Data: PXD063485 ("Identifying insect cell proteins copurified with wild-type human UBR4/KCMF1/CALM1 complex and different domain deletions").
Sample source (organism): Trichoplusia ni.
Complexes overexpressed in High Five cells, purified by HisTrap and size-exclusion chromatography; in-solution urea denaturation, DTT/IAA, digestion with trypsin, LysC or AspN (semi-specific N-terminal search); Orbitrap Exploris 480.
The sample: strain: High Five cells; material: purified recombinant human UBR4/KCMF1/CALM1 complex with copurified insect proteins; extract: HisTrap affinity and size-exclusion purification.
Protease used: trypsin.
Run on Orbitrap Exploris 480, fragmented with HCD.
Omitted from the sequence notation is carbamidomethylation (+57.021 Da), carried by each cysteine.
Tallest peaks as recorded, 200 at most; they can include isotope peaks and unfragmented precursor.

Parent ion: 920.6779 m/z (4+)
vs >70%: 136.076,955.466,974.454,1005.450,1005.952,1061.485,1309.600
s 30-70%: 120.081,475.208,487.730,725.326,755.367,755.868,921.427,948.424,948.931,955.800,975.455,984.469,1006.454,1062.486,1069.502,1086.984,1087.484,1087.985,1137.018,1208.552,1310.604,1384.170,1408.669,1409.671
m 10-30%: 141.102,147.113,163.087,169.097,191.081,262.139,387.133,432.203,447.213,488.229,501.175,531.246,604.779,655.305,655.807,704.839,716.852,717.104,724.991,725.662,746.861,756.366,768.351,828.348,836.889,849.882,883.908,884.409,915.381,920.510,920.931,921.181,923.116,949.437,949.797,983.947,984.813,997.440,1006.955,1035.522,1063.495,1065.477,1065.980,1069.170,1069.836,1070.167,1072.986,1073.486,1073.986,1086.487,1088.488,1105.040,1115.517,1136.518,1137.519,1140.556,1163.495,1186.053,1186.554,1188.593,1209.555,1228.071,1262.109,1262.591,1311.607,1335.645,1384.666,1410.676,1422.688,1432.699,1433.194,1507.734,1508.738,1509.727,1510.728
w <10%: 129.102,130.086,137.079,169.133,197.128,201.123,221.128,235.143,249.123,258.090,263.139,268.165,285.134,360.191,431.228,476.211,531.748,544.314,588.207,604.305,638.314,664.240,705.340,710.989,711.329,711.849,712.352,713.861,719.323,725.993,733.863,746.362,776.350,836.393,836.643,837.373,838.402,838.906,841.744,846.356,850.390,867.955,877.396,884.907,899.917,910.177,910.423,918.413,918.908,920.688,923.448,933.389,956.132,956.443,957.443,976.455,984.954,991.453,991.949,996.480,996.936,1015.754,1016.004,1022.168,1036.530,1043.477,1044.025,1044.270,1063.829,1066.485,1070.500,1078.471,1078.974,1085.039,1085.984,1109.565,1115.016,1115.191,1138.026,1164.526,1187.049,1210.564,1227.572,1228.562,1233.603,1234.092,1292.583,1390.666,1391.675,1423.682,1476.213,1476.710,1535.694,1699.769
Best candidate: (+43.01)-FFHPEARFISFSPCENYVVTFSPTGDRGEDK - about even
Annotation: b16²⁺ iso1 at 1005.952; y9 at 974.454; b16²⁺ at 1005.450; Imm-Y at 136.076; y12 at 1309.600; y10 at 1061.485; b17²⁺ iso1 at 1087.484; b17²⁺ at 1086.984; y13 at 1408.669; Imm-F at 120.081; y11 at 1208.552; b16²⁺ iso2 at 1006.454; b12²⁺ at 755.367; y12 iso1 at 1310.604; y9 iso1 at 975.455; b15²⁺ iso1 at 948.931; b17²⁺ iso2 at 1087.985; b12²⁺ iso1 at 755.868; b15²⁺ at 948.424; b18²⁺ iso1 at 1137.018; y28³⁺ iso1 at 1069.502; y13 iso1 at 1409.671; b3 at 475.208; y10 iso1 at 1062.486; b17³⁺ iso1 at 725.326; y9²⁺ at 487.730; y28³⁺ iso2 at 1069.836; b17³⁺ at 724.991; y10²⁺ at 531.246; y11 iso1 at 1209.555; y28³⁺ at 1069.170; b18²⁺ at 1136.518; b14²⁺ at 883.908; b15²⁺ iso2 at 949.437; y12²⁺ at 655.305; b14²⁺ iso1 at 884.409; b18²⁺ iso2 at 1137.519; y14 at 1507.734; int. PCEN at 501.175; y28³⁺ iso3 at 1070.167; b12 at 1509.727; b20-NH3²⁺ at 1228.071; b17²⁺ iso3 at 1088.488; y12 iso2 at 1311.607; b16²⁺ iso3 at 1006.955; y1 at 147.113; y2 at 262.139; y13²⁺ at 704.839; y29⁴⁺ iso2 at 836.889; b1 at 191.081; b12²⁺ iso2 at 756.366; b9 at 1188.593; b17³⁺ iso2 at 725.662; b19²⁺ iso1 at 1186.554; b12 iso1 at 1510.728; y10 iso2 at 1063.495; b11 at 1422.688; b19²⁺ at 1186.053; y12²⁺ iso1 at 655.807; a3 at 447.213; y9²⁺ iso1 at 488.229; y14 iso1 at 1508.738; int. PCE at 387.133; y11²⁺ at 604.779; a1 at 163.087; y19²⁺ iso1 at 1086.487; b12-H2O²⁺ iso1 at 746.861; b16-NH3²⁺ iso1 at 997.440; y13 iso2 at 1410.676; b7-H2O at 910.423; y10²⁺ iso1 at 531.748; b11²⁺ at 711.849; y8 at 877.396; y5 at 604.305; b12-H2O²⁺ at 746.362; int. TF-CO at 221.128; y19²⁺ at 1085.984; b16-NH3²⁺ at 996.936; b17-NH3²⁺ at 1078.471; b14²⁺ iso2 at 884.907; b3 iso1 at 476.211; y29⁴⁺ at 836.393; y13²⁺ iso1 at 705.340; b11²⁺ iso1 at 712.352; b17-NH3²⁺ iso1 at 1078.974; int. YV-CO at 235.143; int. FH at 285.134; y9 iso2 at 976.455; b17³⁺ iso3 at 725.993; b11 iso1 at 1423.682; y13-H2O iso1 at 1391.675; int. PCENY at 664.240; y9-H2O at 956.443; b20-H2O²⁺ at 1227.572; y10-H2O at 1043.477; y7 at 776.350; int. YV at 263.139; int. PC at 258.090; int. TF at 249.123; b18²⁺ iso3 at 1138.026; int. IS at 201.123; y11 iso2 at 1210.564; y12-NH3 at 1292.583; y29⁴⁺ iso1 at 836.643; Imm-Y iso1 at 137.079; y9-H2O iso1 at 957.443; y13-H2O at 1390.666; y1-H2O at 129.102; b10²⁺ at 638.314; b19²⁺ iso2 at 1187.049; y1-NH3 at 130.086